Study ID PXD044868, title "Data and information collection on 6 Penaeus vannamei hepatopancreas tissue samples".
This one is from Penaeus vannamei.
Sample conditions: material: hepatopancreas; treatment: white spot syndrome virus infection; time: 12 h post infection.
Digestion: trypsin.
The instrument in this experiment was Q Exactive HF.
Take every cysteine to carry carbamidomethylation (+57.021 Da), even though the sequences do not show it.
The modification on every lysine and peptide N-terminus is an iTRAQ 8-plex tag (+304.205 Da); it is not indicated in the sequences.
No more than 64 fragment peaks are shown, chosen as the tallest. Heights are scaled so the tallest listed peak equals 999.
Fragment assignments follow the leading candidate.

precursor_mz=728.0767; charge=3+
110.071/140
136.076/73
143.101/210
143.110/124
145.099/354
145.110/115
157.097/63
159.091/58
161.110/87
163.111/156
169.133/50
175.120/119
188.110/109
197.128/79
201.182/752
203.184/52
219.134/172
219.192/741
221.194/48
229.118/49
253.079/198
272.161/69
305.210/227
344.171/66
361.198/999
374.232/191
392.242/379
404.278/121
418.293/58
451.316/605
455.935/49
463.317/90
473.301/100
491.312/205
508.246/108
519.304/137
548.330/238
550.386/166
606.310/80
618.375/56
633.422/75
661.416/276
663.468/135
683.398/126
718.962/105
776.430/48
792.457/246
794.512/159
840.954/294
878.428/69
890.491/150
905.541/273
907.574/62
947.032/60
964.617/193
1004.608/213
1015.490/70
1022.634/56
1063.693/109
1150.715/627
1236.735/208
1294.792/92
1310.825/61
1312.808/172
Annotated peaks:
840.954,b10^2+
305.210,tag ion
491.312,a2
219.134,y2
890.491,b11^2+
519.304,b2
683.398,b7^2+
404.278,b1
272.161,y3-H2O
947.032,b12^2+
618.375,b3
776.430,b9^2+
Likeliest peptide: VDVSNNKGEEVLATV
Chance of being right: 0.90
Competing matches: none close
Mods: only the fixed ones
Monoisotopic mass: 2181.2102 Da
Error: -0.9 ppm
Intensity explained: 14%
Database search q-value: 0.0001
Peptide ends: one end was not made by the enzyme